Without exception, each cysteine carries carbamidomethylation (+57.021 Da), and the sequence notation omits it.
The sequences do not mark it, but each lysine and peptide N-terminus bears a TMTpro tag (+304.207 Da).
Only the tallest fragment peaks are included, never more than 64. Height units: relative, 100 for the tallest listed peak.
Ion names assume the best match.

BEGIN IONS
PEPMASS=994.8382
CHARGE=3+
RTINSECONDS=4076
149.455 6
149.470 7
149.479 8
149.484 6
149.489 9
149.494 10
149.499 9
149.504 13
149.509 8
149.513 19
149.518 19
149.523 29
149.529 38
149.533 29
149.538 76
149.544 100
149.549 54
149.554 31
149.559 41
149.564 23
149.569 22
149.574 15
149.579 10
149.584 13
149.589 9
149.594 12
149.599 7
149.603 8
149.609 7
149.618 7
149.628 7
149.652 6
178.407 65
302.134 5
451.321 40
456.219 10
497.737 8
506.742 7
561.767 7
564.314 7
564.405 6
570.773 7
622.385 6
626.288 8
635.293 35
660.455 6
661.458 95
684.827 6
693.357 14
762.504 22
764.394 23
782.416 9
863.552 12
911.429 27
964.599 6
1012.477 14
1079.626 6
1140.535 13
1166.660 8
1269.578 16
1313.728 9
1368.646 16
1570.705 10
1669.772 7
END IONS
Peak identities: {"y1": 451.321, "y2": 564.405, "y3": 661.458, "y4": 762.504, "y5": 863.552, "y6": 964.599, "y7": 1079.626, "y8": 1166.660, "y9": 1313.728, "b2": 564.314, "b3": 693.357, "b4": 764.394, "b5": 911.429, "b6": 1012.477, "b7": 1140.535, "b8": 1269.578, "b9": 1368.646, "b11": 1570.705, "b12": 1669.772, "VSD internal": 302.134}
Best hit: MQEAM[Oxidation]TQEVSDVFSDTTTPIK
Match confidence: confident
Runners-up: none
Modifications: oxidation on M5
Formula: C115[13C]14H210N26[15N]4O45S2
Error: +2.3 ppm
Share of listed intensity explained: 30%
Backbone bonds with an ion: 18 of 20
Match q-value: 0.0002

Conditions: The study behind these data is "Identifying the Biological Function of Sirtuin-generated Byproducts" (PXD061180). Sample organism: Homo sapiens. enzyme=trypsin. Which instrument and fragmentation? Orbitrap Fusion Lumos and HCD.